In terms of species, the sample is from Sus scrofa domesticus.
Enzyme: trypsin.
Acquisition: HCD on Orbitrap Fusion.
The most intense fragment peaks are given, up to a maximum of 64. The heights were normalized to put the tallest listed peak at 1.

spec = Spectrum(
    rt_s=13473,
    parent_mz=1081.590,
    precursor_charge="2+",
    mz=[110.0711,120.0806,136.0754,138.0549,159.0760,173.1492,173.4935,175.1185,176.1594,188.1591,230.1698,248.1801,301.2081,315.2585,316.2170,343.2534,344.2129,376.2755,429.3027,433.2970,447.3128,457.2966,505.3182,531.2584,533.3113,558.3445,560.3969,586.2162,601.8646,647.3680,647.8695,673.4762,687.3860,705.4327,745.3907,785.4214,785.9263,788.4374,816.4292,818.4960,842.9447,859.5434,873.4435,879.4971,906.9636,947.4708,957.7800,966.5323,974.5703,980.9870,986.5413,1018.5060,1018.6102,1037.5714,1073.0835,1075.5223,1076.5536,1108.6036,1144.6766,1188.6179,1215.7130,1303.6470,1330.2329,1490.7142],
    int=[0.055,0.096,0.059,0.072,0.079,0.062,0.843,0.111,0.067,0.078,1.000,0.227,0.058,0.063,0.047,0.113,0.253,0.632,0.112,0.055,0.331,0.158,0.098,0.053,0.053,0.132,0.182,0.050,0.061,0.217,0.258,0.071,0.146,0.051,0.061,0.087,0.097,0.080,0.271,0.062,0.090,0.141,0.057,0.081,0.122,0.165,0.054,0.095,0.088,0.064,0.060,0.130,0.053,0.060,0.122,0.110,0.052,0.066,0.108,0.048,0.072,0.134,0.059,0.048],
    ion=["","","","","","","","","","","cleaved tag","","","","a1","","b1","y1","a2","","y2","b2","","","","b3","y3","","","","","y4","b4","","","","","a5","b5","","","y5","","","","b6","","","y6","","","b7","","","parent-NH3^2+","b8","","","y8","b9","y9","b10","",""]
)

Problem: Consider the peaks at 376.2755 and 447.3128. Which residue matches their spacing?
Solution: gap=71.0373; residue=alanine (A); residue mass=71.0371

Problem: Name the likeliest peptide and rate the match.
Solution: (tmt)-NLTEEMAGLDE(cam)IIAK(tmt)
Estimated confidence: 90%
Competing matches: n/a

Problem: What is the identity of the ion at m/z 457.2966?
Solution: It is b2 at m/z 457.2966: the first 2 residues (NL), charge 1+.

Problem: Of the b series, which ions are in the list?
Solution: b1, b2, b3, b4, b5, b6, b7, b8, b9 and b10.

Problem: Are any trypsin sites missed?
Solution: Missed sites: 0.

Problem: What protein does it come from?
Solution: Myosin-7 (MYH7, P79293), residues 977 to 991; it is shared, with other genes numbering 22.